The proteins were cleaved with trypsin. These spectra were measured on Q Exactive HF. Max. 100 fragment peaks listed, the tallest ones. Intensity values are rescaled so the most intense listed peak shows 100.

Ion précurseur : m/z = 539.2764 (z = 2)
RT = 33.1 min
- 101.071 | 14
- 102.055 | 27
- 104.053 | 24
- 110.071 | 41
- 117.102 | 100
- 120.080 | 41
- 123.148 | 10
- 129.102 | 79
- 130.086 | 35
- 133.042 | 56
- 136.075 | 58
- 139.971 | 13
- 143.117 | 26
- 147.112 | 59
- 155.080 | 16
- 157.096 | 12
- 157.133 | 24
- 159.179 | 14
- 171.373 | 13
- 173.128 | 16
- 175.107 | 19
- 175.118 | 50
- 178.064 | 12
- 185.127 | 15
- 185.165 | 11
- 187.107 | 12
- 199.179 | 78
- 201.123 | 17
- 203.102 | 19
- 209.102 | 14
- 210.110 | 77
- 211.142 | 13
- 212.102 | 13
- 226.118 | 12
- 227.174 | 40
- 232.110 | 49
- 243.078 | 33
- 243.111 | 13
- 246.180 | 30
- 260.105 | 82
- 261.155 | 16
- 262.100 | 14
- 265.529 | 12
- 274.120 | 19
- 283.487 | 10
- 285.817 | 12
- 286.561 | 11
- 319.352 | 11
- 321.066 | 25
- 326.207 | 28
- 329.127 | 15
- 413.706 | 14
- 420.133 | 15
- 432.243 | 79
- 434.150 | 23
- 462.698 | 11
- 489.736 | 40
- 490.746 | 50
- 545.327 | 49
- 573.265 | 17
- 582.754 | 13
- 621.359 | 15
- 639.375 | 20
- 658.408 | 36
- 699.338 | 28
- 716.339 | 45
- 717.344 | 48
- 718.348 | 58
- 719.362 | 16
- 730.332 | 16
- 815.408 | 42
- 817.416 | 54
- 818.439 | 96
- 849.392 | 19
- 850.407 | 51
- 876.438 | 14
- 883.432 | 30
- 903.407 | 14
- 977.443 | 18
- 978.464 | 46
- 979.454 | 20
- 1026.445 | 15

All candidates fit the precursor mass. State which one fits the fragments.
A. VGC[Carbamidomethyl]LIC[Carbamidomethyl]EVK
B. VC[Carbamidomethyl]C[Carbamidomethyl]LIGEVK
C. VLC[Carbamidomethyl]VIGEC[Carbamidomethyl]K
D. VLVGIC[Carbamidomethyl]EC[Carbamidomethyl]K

B: VC[Carbamidomethyl]C[Carbamidomethyl]LIGEVK.

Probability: 99%
Fragment ions: 102.06 [imm. E], 129.10 [y1-H2O], 130.09 [y1-NH3], 133.04 [imm. C(cam)], 147.11 [y1], 232.11 [a2], 246.18 [y2], 260.11 [b2], 420.13 [b3], 432.24 [y4], 434.15 [int(C[Carbamidomethyl]C[Carbamidomethyl]L)], 489.74 [y8++], 545.33 [y5], 658.41 [y6], 818.44 [y7], 978.46 [y8]